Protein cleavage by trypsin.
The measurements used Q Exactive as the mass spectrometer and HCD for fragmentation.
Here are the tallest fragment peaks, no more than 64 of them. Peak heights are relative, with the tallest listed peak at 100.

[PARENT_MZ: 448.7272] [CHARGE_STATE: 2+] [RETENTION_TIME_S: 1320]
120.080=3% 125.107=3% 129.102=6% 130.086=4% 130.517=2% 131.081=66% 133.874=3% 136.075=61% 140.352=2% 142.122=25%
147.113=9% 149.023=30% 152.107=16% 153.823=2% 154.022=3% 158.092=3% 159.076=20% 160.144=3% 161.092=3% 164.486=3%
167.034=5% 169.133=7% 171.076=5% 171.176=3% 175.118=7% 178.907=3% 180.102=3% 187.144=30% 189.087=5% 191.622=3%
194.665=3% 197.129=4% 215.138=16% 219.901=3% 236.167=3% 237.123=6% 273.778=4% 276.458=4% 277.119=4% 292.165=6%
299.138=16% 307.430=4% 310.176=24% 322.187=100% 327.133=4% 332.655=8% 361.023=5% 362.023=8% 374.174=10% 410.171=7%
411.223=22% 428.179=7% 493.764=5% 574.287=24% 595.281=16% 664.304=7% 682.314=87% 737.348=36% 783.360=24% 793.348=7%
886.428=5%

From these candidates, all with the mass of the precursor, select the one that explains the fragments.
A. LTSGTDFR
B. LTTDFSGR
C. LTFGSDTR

A: LTSGTDFR. Ion types: b and y; matched: 6 for A, 4 for B and 4 for C.

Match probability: 0.99
Fragment annotation: y1 = 175.12, y2 = 322.19, y5 = 595.28, y6 = 682.31, y7 = 783.36, b2 = 215.14, y1-NH3 = 158.09, y6-H2O = 664.30, y6-H2O 2+ = 332.66, b2-H2O = 197.13, a2 = 187.14, imm(F) = 120.08